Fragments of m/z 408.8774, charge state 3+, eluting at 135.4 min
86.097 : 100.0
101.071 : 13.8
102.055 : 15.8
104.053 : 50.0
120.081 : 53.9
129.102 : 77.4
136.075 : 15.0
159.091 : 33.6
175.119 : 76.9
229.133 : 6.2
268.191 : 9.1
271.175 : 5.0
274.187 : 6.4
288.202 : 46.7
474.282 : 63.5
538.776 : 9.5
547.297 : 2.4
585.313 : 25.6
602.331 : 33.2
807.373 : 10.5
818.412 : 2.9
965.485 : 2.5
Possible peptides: {"MKFSEQWLR": "99%"}
Modifications: none; Mass error: -1.4 ppm; Intensity explained: 82%; Bond coverage: 7 of 8; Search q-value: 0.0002; Protein: Phenylalanine--tRNA ligase beta subunit (pheT, Q88K22); Order not fixed by the main ion series: S4-E5
Peak labels: L/I immonium (86.097); y(1) (175.119); y(3) (474.282); F immonium (120.081); M immonium (104.053); y(2) (288.202); W immonium (159.091); y(4) (602.331); y(4)-NH3 (585.313); E immonium (102.055); Q immonium (101.071); y(8)-NH3^2+ (538.776); y(3)-NH3^2+ (229.133); y(2)-NH3 (271.175); y(6) (818.412); y(7) (965.485); y(8)^2+ (547.297)

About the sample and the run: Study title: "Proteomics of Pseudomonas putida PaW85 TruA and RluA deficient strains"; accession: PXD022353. Sample species: Pseudomonas putida KT2440. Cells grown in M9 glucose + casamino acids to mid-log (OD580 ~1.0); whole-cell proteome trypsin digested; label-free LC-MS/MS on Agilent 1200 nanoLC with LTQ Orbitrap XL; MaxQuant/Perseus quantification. Experimental condition: strain: PaW85 (KT2440 isogenic); material: whole cells; genotype: wild type; medium: M9 glucose + casamino acids; time: mid-log phase. Protease: trypsin. The instrument was LTQ Orbitrap XL.